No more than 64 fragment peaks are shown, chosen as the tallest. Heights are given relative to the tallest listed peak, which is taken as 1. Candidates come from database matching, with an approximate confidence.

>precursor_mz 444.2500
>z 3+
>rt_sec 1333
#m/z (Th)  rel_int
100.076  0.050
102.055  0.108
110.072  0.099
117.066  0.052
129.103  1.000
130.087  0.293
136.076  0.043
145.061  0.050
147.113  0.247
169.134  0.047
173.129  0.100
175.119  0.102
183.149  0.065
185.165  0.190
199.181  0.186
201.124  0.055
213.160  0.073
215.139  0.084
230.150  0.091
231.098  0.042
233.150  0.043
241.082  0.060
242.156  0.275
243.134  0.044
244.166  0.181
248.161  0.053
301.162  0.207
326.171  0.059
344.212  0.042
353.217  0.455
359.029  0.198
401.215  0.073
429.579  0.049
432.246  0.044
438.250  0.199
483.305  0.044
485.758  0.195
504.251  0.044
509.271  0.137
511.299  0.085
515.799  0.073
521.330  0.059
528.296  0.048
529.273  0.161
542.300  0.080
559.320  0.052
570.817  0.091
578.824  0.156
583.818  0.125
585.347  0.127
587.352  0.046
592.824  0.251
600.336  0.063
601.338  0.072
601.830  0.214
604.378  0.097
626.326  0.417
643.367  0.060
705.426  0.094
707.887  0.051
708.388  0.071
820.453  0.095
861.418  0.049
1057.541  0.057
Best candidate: GSRPIDTSRLTK [probable]
Mods: none
Calculated monoisotopic mass: 1329.7365 Da
Precursor error: -6.2 ppm
Explained intensity: 54%
Bond coverage: 8 of 11
Observed mass: 1329.728 Da
Residues the ladder does not order: G1-S2, P4-I5, S8-R9
Fragment annotation:
129.10 → y1-H2O
353.22 → y6++
626.33 → b6
130.09 → y1-NH3
592.82 → b11++
147.11 → y1
301.16 → b3
438.25 → precursor-H2O+++
485.76 → b9++
583.82 → b11-H2O++
604.38 → y5
820.45 → y7
705.43 → y6
230.15 → y2-H2O
511.30 → b5
215.14 → internal-LT
542.30 → b10++
515.80 → y9++
326.17 → internal-PID
248.16 → y2
117.07 → a2
145.06 → b2
587.35 → y5-NH3
483.31 → a5

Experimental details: Sample organism: Homo sapiens. Experimental condition: strain: K562; material: cytoplasmic fraction; extract: total protein; method: nanoLC-MS/MS Q Exactive Plus, data-dependent. Proteolysis was carried out with trypsin. The technique used to fragment the peptides was HCD.